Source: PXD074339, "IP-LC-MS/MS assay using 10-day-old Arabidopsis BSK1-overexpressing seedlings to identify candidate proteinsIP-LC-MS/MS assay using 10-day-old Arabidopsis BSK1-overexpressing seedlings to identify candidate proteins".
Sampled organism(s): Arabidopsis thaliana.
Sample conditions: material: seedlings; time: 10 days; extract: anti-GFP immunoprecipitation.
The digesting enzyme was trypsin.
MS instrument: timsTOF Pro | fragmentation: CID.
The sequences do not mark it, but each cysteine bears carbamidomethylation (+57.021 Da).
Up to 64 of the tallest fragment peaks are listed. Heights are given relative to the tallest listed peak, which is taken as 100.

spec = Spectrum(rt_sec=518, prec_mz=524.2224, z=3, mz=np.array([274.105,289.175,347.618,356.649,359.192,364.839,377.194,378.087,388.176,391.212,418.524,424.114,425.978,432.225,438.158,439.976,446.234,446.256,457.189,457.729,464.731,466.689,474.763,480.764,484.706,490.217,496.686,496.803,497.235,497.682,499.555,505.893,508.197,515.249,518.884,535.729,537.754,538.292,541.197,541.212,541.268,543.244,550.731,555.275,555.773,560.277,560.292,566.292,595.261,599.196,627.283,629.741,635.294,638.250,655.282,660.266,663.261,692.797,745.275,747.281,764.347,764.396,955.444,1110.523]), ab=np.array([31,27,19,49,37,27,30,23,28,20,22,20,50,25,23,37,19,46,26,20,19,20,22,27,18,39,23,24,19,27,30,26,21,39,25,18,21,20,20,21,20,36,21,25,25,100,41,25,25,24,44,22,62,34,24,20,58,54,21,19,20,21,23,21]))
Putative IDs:
1. GEDCHFQHNAEAR: 0.99
Modified residues: only the fixed ones
Elemental formula: C63H91N23O23S
Monoisotopic mass: 1569.6379 Da
Bonds covered: 7 of 12
Annotation:
  274.105 a3
  446.234 y4
  497.682 b8-NH3²⁺
  543.244 y5-NH3
  555.275 y9²⁺
  555.773 y9²⁺+i
  560.277 y5
  599.196 b5
  635.294 y10²⁺
  663.261 b11²⁺
  692.797 y11²⁺
  955.444 y8-NH3